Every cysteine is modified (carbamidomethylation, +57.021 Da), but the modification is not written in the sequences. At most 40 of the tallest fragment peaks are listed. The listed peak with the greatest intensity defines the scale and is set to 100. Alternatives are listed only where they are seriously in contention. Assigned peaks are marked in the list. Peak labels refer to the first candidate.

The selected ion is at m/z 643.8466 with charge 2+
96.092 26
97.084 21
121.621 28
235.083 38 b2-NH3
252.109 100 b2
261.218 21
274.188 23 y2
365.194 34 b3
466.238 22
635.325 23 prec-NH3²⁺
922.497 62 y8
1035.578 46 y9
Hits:
* NHLLVYGDTVR [0.70]
* something else [0.30]

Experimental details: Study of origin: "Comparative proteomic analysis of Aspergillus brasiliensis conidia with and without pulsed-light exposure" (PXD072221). Species of origin: Aspergillus brasiliensis CBS 101740. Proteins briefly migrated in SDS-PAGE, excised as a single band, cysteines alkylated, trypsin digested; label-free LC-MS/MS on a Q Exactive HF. Conditions of this sample: strain: CBS 101740; material: conidia; treatment: pulsed light; dose: 1.24 J/cm2. The peptides come from proteins digested with trypsin. MS instrument: Q Exactive HF.